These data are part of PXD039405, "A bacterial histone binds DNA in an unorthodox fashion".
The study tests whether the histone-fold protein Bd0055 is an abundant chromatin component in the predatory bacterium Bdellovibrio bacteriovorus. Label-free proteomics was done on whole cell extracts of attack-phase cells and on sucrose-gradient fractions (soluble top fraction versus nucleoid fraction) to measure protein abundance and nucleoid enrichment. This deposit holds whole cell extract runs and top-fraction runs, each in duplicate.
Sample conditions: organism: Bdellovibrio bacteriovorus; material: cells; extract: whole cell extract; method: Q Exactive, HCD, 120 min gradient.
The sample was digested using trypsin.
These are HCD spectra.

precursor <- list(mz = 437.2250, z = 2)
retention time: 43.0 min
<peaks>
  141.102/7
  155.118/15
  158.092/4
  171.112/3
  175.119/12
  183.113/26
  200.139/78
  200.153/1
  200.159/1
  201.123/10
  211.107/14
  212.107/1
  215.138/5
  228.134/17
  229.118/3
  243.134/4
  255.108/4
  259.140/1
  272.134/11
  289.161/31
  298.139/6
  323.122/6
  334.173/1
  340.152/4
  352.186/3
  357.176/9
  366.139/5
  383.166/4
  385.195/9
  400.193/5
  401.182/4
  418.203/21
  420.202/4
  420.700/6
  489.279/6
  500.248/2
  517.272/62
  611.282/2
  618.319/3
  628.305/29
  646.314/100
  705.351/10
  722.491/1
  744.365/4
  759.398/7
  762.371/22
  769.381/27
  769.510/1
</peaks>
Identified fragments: 175.12 -> y1; 289.16 -> y2; 418.20 -> y3; 517.27 -> y4; 259.14 -> y4²⁺; 646.31 -> y5; 759.40 -> y6; 228.13 -> b2; 357.18 -> b3; 158.09 -> y1-NH3; 272.13 -> y2-NH3; 400.19 -> y3-H2O; 500.25 -> y4-NH3; 628.31 -> y5-H2O; 211.11 -> b2-NH3; 340.15 -> b3-NH3; 200.14 -> a2; 201.12 -> internal EV-CO; 215.14 -> internal LE-CO; 229.12 -> internal EV; 243.13 -> internal LE
First choice: NLEVENR
P(correct): 99%
Mods: none; Calculated mass: 872.4352 Da; Intensity explained: 70%; Cleavages seen: 6 of 6; Precursor neutral mass: 872.435 Da; Order taken from the database: none